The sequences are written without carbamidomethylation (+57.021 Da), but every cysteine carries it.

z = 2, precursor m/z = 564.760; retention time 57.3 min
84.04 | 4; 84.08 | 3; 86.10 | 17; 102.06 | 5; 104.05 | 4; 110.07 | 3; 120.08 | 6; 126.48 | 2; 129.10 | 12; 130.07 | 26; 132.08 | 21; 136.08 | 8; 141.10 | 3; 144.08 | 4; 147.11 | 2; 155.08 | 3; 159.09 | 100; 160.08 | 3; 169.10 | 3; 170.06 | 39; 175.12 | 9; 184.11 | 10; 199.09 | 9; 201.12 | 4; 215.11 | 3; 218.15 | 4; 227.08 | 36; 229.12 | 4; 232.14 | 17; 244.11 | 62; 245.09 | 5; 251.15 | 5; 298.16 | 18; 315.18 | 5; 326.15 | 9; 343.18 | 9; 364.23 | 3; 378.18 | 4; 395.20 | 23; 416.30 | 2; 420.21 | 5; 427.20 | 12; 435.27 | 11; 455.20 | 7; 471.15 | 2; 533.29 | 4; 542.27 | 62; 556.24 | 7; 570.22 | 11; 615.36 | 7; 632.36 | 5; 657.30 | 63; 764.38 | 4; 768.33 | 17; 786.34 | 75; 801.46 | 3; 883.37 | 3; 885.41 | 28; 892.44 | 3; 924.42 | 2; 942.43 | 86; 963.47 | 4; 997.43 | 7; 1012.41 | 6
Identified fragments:
E-18 immonium 84.04
E immonium 102.06
F immonium 120.08
Y immonium 136.08
W immonium 159.09
y1 175.12
int(VE-28) 201.12
y2-17 215.11
int(VE) 229.12
y2 232.14
b2 244.11
a3 315.18
b3 343.18
y3-17 378.18
y3 395.20
y4 542.27
precursor-17(2+) 556.24
y5 657.30
y6-18 768.33
y6 786.34
y7 885.41
y8-18 924.42
y8 942.43
Call: WGVEDFYGR
Probability correct: 0.99
Theoretical neutral mass: 1127.5036 Da | Intensity explained: 64% | Backbone bonds with an ion: 8 of 8 | Protein match: Glucanase (SMACR_07589, A0A8S8ZVR0) | Organism: Sordaria macrospora

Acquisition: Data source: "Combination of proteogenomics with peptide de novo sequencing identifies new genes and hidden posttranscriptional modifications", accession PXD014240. The sample comes from Sordaria macrospora. Proteogenomics study refining the genome annotation of the model fungus Sordaria macrospora by combining database searches, six-frame translation and de novo peptide sequencing. Wild-type mycelium was grown in different media (BMM, CM, SWG) and for different times (2 to 7 days) to cover developmental and physiological states, including detection of A-to-I RNA editing events. enzyme=trypsin.